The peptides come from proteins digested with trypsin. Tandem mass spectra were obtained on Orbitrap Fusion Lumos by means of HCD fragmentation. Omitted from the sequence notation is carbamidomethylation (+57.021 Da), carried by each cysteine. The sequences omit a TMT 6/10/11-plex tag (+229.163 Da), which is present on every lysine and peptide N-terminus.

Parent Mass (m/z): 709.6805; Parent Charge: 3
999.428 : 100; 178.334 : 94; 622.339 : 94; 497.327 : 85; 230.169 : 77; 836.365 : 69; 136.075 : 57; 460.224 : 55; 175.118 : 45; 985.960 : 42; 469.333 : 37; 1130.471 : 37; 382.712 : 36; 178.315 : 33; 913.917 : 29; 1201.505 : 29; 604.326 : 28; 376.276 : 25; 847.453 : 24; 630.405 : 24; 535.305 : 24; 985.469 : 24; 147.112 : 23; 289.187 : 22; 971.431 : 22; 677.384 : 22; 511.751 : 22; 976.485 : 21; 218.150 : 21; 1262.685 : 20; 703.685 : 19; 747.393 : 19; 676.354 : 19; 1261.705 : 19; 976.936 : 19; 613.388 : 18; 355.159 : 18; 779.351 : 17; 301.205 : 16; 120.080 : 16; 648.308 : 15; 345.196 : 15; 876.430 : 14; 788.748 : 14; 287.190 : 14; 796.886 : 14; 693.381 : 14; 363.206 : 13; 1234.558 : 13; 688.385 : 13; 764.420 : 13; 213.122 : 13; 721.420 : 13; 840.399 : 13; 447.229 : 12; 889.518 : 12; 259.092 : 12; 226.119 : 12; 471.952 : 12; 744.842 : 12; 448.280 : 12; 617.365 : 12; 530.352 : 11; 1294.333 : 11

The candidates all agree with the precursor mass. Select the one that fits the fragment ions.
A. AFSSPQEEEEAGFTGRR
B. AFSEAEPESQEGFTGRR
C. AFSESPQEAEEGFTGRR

Option A: AFSSPQEEEEAGFTGRR. Looking at matched b and y ions, we get 15 for A, 7 for B and 9 for C.

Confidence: secure
Explained peaks: 120.08 = F immonium, 175.12 = y1, 230.17 = intact tag, 301.21 = b1, 355.16 = internal-PQE, 382.71 = y7++, 447.23 = y8++, 448.28 = b2, 511.75 = y9++, 535.31 = b3, 604.33 = b4-H2O, 622.34 = b4, 676.35 = y6-NH3, 693.38 = y6, 703.69 = parent-H2O+++, 744.84 = y13-NH3++, 747.39 = y7-NH3, 764.42 = y7, 840.40 = y15++, 847.45 = b6, 876.43 = y8-NH3, 913.92 = y16++, 976.49 = b7, 1234.56 = b9